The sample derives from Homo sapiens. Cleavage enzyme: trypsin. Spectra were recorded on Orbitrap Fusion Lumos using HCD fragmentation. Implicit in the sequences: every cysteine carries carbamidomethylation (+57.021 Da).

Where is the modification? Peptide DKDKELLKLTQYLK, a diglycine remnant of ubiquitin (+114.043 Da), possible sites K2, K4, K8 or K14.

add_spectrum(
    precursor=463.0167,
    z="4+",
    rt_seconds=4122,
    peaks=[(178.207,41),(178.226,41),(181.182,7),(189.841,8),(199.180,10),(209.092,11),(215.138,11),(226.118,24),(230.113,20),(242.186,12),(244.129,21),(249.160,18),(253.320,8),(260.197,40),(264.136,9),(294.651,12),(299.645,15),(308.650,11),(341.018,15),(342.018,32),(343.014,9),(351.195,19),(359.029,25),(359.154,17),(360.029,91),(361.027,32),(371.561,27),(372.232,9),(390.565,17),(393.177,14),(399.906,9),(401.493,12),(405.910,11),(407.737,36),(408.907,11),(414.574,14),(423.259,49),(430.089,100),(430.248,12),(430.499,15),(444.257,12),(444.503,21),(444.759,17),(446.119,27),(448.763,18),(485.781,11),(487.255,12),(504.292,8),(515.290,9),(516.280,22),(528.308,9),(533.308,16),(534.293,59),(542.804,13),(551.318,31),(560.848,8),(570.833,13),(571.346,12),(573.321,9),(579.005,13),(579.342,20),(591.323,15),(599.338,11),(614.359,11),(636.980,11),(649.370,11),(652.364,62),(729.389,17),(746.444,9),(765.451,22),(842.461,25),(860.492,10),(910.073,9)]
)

Supporting ion data: b5(2+) at 308.650, b4 at 487.255 and b7 at 842.461. Fit: K8, not K4. The observation of b2 at 244.129, b3 at 359.154 and b7 at 842.461 is consistent with K8 and inconsistent with K2. The ion evidence from y2 at 260.197, y3 at 423.259 and y5 at 652.364 matches a modified K8 and not a modification on K14. The modification sits at K8, so the peptide is DKDKELLK[GG]LTQYLK.

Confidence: confident, 99%
Assigned peaks: 260.197 = y2 +LK, 423.259 = y3 +Y, 551.318 = y4 +Q, 652.364 = y5 +T, 765.451 = y6 +L, 504.292 = y7(2+) +K[GG], 560.848 = y8(2+) +L, 244.129 = b2 +DK, 359.154 = b3 +D, 487.255 = b4 +K, 308.650 = b5(2+) +E, 842.461 = b7 +LL, 542.804 = b8(2+) +K[GG], 599.338 = b9(2+) +L, 399.906 = b9(3+), 242.186 = y2-18, 533.308 = y4-18, 534.293 = y4-17, 226.118 = b2-18, 299.645 = b5-18(2+), 393.177 = int TQY